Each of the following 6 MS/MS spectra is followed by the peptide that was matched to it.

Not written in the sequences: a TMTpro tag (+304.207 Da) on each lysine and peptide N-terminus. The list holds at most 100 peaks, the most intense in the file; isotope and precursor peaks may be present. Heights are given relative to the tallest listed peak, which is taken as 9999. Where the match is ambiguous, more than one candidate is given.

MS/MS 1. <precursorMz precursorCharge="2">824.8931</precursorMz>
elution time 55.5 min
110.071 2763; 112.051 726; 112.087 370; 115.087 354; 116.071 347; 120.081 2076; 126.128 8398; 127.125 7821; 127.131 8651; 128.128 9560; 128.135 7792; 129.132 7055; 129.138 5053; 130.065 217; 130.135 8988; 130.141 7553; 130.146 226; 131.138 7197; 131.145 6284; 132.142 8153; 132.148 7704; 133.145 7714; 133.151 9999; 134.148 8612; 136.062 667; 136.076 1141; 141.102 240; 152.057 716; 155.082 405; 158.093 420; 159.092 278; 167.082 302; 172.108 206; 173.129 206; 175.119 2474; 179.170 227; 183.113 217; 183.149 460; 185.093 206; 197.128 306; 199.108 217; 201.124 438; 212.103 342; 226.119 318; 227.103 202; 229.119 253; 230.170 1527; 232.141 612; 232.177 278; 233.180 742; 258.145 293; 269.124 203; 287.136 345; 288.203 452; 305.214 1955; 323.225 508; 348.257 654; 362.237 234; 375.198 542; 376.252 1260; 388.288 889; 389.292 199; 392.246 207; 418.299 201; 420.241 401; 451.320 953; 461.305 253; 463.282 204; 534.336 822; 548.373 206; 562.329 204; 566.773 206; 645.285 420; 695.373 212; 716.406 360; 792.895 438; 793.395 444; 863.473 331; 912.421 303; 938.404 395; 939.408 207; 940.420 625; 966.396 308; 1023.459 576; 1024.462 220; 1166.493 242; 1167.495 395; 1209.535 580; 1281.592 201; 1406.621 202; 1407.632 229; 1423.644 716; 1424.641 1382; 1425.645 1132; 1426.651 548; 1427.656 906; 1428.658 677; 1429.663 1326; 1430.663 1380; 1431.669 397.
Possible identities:
  AWM(ox)AFMSEAER (99%)
Identified fragments: 175.119 = y1, 375.198 = y3, 940.420 = y8, 376.252 = b1, 562.329 = b2, 158.093 = y1-NH3, 287.136 = y2-NH3, 1023.459 = y9-CH4SO, 1209.535 = y10-CH4SO, 716.406 = b4-CH4SO, 863.473 = b5-CH4SO, 348.257 = a1, 534.336 = a2, 792.895 = p-CH4SO++, 112.087 = imm(R-NH3), 120.081 = imm(F), 159.092 = imm(W), 305.214 = cleaved tag, 126.128 = tag reporter, 127.125 = tag reporter, 127.131 = tag reporter, 128.128 = tag reporter, 128.135 = tag reporter, 129.132 = tag reporter, 129.138 = tag reporter, 130.135 = tag reporter, 130.141 = tag reporter, 130.146 = tag reporter, 131.138 = tag reporter, 131.145 = tag reporter, 132.142 = tag reporter, 132.148 = tag reporter, 133.145 = tag reporter, 133.151 = tag reporter, 134.148 = tag reporter, 793.395 = p-CH4SO++ M+1, 1024.462 = y9-CH4SO M+1

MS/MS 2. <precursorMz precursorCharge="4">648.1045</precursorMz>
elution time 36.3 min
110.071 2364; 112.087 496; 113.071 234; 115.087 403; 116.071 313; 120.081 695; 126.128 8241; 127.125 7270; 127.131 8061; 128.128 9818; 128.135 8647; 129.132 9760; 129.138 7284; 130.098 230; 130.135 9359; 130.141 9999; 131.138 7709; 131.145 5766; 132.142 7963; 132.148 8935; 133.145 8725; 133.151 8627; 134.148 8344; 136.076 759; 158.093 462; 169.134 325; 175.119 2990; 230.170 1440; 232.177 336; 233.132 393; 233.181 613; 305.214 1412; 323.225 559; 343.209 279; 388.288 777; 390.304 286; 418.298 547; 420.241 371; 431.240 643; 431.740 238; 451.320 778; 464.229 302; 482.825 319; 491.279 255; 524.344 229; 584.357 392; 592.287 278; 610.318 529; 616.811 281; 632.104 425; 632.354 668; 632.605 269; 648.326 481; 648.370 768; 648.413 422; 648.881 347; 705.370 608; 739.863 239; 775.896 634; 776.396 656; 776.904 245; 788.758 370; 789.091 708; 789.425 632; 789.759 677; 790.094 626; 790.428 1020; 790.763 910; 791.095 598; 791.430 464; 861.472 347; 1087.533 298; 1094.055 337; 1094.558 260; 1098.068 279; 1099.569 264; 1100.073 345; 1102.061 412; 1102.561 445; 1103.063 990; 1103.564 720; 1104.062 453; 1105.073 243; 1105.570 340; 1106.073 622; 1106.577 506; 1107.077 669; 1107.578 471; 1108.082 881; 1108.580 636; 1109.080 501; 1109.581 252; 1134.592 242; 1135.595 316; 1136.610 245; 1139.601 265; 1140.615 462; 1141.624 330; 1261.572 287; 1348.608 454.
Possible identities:
  INKM(ox)LSCAGADRLQTGMR (99%)
Identified fragments: 175.119 = y1, 464.229 = y4, 592.287 = y5, 705.370 = y6, 861.472 = y7, 431.240 = y7++, 739.863 = y14++, 418.298 = b1, 482.825 = b3++, 158.093 = y1-NH3, 1087.533 = y10-NH3, 1261.572 = y12-NH3, 1348.608 = y13-NH3, 390.304 = a1, 632.104 = p-CH4SO++++, 112.087 = imm(R-NH3), 305.214 = cleaved tag, 126.128 = tag reporter, 127.125 = tag reporter, 127.131 = tag reporter, 128.128 = tag reporter, 128.135 = tag reporter, 129.132 = tag reporter, 129.138 = tag reporter, 130.135 = tag reporter, 130.141 = tag reporter, 131.138 = tag reporter, 131.145 = tag reporter, 132.142 = tag reporter, 132.148 = tag reporter, 133.145 = tag reporter, 133.151 = tag reporter, 134.148 = tag reporter, 431.740 = y7++ M+1, 632.354 = p-CH4SO++++ M+1, 632.605 = p-CH4SO++++ M+2

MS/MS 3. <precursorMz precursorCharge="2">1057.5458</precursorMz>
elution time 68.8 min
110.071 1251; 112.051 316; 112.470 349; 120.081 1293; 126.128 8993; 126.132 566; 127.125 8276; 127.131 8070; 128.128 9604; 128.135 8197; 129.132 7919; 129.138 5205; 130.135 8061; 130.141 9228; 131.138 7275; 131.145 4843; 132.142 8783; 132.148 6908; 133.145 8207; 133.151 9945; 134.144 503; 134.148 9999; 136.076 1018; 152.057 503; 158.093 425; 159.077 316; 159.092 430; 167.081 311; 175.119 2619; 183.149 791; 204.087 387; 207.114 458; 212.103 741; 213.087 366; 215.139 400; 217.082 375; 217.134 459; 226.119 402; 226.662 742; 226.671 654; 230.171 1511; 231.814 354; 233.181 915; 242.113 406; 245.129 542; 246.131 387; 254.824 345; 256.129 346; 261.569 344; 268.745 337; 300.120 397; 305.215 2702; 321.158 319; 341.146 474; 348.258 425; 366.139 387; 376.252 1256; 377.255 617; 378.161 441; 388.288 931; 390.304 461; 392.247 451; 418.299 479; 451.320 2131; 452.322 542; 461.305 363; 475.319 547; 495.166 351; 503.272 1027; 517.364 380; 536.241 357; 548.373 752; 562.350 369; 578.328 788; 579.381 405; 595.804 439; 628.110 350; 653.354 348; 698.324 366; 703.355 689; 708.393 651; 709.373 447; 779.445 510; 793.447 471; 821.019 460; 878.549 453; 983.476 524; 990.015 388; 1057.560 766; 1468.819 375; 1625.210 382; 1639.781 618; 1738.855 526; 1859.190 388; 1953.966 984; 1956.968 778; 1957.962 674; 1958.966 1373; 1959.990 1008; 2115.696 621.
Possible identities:
  AVCM(ox)LSNTTAVAEAWAR (90%)
Identified fragments: 175.119 = y1, 503.272 = y4, 703.355 = y6, 1639.781 = y15, 376.252 = b1, 475.319 = b2, 578.328 = b3, 158.093 = y1-NH3, 348.258 = a1, 159.092 = imm(W), 305.215 = cleaved tag, 126.128 = tag reporter, 126.132 = tag reporter, 127.125 = tag reporter, 127.131 = tag reporter, 128.128 = tag reporter, 128.135 = tag reporter, 129.132 = tag reporter, 129.138 = tag reporter, 130.135 = tag reporter, 130.141 = tag reporter, 131.138 = tag reporter, 131.145 = tag reporter, 132.142 = tag reporter, 132.148 = tag reporter, 133.145 = tag reporter, 133.151 = tag reporter, 134.144 = tag reporter, 134.148 = tag reporter, 377.255 = b1 M+1

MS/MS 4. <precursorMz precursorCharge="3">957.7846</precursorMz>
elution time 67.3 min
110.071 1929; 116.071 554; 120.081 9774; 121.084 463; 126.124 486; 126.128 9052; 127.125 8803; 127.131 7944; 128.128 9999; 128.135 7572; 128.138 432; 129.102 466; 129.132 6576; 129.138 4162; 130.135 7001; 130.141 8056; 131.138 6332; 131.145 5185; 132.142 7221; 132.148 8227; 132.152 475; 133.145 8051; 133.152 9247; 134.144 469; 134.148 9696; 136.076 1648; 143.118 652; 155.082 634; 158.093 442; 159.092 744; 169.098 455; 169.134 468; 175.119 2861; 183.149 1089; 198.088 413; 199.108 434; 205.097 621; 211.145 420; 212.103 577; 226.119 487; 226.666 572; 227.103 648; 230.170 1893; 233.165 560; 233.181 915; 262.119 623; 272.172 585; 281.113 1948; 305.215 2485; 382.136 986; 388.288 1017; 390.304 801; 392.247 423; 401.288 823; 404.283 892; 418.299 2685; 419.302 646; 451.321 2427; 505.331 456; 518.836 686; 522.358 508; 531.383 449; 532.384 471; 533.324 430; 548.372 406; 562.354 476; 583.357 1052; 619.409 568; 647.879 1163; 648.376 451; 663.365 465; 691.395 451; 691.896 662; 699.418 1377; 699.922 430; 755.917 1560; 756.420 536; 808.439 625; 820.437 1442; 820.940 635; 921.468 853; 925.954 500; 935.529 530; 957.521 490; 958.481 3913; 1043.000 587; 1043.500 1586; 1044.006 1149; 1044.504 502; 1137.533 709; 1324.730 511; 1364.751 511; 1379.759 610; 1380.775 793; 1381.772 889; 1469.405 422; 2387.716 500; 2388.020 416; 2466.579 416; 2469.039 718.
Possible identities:
  VEAKEESEESDEDMGFGLFD (99%)
Identified fragments: 281.113 = y2, 404.283 = b1, 533.324 = b2, 518.836 = b4++, 583.357 = b5++, 647.879 = b6++, 1381.772 = b7, 691.395 = b7++, 755.917 = b8++, 820.437 = b9++, 921.468 = b11++, 1043.500 = b13++, 1137.533 = b15++, 1364.751 = b7-NH3, 505.331 = a2, 262.119 = internal GFG, 120.081 = imm(F), 305.215 = cleaved tag, 126.124 = tag reporter, 126.128 = tag reporter, 127.125 = tag reporter, 127.131 = tag reporter, 128.128 = tag reporter, 128.135 = tag reporter, 128.138 = tag reporter, 129.132 = tag reporter, 129.138 = tag reporter, 130.135 = tag reporter, 130.141 = tag reporter, 131.138 = tag reporter, 131.145 = tag reporter, 132.142 = tag reporter, 132.148 = tag reporter, 132.152 = tag reporter, 133.145 = tag reporter, 133.152 = tag reporter, 134.144 = tag reporter, 134.148 = tag reporter, 121.084 = imm(F) M+1, 648.376 = b6++ M+1, 691.896 = b7++ M+1, 756.420 = b8++ M+1, 820.940 = b9++ M+1, 1044.006 = b13++ M+1, 1044.504 = b13++ M+2

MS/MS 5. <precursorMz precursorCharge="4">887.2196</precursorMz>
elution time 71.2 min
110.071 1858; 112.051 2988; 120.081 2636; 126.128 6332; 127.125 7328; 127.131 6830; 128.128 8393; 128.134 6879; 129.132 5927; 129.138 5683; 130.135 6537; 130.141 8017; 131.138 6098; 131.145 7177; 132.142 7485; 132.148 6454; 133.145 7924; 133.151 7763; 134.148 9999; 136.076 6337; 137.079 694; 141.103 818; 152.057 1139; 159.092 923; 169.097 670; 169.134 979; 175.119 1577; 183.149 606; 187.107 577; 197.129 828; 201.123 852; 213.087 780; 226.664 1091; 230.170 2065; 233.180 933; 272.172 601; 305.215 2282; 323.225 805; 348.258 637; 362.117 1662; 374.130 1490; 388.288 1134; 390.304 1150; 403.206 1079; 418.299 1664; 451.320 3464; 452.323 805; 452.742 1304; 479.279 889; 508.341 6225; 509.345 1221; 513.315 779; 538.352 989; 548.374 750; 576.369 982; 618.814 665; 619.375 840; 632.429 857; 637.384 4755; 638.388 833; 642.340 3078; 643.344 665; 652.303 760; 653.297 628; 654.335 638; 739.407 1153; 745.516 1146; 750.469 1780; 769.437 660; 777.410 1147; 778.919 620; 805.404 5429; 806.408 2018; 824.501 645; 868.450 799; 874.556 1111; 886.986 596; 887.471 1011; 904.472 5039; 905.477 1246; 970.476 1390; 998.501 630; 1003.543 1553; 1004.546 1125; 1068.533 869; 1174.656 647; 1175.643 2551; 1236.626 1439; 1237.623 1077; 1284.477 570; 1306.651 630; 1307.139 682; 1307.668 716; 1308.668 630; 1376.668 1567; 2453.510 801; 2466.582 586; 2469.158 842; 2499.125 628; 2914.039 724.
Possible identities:
  SSYYVVSGNDPAAEEPSRAVLDALLEGK (90%)
Identified fragments: 451.320 = y1, 508.341 = y2, 637.384 = y3, 750.469 = y4, 479.279 = b2, 642.340 = b3, 805.404 = b4, 904.472 = b5, 1003.543 = b6, 1376.668 = b10, 1306.651 = b22++, 619.375 = y3-H2O, 777.410 = a4, 374.130 = internal SGND, 136.076 = imm(Y), 305.215 = cleaved tag, 126.128 = tag reporter, 127.125 = tag reporter, 127.131 = tag reporter, 128.128 = tag reporter, 128.134 = tag reporter, 129.132 = tag reporter, 129.138 = tag reporter, 130.135 = tag reporter, 130.141 = tag reporter, 131.138 = tag reporter, 131.145 = tag reporter, 132.142 = tag reporter, 132.148 = tag reporter, 133.145 = tag reporter, 133.151 = tag reporter, 134.148 = tag reporter, 137.079 = imm(Y) M+1, 452.323 = y1 M+1, 509.345 = y2 M+1, 638.388 = y3 M+1, 643.344 = b3 M+1, 806.408 = b4 M+1, 905.477 = b5 M+1, 1004.546 = b6 M+1

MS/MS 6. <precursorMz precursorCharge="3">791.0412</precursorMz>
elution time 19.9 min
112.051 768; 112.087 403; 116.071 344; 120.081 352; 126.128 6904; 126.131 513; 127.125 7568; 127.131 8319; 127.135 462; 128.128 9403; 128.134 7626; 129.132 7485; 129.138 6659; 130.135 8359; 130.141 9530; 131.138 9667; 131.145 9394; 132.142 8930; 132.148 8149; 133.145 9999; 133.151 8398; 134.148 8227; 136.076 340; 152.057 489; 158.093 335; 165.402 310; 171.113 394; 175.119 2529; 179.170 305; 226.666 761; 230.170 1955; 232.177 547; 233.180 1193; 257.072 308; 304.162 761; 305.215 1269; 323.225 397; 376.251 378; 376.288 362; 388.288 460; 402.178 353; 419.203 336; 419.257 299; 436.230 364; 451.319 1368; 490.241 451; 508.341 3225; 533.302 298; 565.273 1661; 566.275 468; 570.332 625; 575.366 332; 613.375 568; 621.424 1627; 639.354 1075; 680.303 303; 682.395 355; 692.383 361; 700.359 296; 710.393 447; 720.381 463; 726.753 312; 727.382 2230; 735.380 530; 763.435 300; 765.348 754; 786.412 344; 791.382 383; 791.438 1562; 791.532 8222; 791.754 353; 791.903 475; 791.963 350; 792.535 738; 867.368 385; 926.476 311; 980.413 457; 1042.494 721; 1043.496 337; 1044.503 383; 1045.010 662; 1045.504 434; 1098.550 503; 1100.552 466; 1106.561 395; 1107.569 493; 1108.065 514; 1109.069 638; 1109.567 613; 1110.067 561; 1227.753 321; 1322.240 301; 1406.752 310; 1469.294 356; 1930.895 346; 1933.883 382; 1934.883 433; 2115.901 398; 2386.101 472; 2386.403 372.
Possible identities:
  NNSEKM(ox)SM(ox)EDENFR (90%)
Identified fragments: 175.119 = y1, 436.230 = y3, 565.273 = y4, 680.303 = y5, 419.257 = b1, 533.302 = b2, 158.093 = y1-NH3, 419.203 = y3-NH3, 112.087 = imm(R-NH3), 120.081 = imm(F), 305.215 = cleaved tag, 126.128 = tag reporter, 126.131 = tag reporter, 127.125 = tag reporter, 127.131 = tag reporter, 127.135 = tag reporter, 128.128 = tag reporter, 128.134 = tag reporter, 129.132 = tag reporter, 129.138 = tag reporter, 130.135 = tag reporter, 130.141 = tag reporter, 131.138 = tag reporter, 131.145 = tag reporter, 132.142 = tag reporter, 132.148 = tag reporter, 133.145 = tag reporter, 133.151 = tag reporter, 134.148 = tag reporter, 566.275 = y4 M+1

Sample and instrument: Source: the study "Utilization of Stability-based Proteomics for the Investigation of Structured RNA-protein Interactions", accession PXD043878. In terms of species, the sample is from Homo sapiens. Sample details: strain: LNCaP; material: nuclear lysate. The digesting enzyme was trypsin. MS instrument: Orbitrap Exploris 480 | fragmentation: HCD.